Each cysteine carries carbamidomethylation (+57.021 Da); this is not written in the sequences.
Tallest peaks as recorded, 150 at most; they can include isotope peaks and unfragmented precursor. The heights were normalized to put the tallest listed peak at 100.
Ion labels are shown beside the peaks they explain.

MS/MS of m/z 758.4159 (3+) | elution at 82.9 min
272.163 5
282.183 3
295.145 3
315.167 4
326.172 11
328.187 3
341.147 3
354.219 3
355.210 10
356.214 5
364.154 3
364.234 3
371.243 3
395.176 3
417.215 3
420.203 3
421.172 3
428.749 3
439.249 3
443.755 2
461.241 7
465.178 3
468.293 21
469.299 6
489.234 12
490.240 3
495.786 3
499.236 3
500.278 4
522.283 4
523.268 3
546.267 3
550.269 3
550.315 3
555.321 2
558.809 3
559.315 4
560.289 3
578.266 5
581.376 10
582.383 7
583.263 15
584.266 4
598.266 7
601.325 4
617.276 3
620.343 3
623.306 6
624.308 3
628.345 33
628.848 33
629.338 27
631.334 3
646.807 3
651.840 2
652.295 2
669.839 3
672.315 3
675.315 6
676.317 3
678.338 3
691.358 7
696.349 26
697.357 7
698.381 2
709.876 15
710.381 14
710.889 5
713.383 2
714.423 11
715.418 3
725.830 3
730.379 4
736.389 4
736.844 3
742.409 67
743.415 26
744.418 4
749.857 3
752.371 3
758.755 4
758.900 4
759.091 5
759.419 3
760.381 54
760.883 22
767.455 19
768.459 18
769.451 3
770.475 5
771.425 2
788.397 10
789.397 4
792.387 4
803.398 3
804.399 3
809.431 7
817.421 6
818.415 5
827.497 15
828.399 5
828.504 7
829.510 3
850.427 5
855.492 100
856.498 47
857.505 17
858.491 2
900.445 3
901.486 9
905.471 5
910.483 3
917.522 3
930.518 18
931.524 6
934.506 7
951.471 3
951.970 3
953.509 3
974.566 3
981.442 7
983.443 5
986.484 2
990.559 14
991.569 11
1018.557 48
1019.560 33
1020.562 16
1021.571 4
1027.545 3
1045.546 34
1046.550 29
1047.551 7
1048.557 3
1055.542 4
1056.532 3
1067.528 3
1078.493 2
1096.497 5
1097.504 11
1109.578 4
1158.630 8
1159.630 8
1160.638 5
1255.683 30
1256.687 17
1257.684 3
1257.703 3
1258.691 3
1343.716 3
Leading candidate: no peptide assigned

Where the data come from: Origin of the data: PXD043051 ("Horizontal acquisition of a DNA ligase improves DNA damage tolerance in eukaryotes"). The sample originates from Adineta vaga. Conditions of this sample: material: whole animal soluble protein extract. Protease for the digest: trypsin. MS used: timsTOF Pro.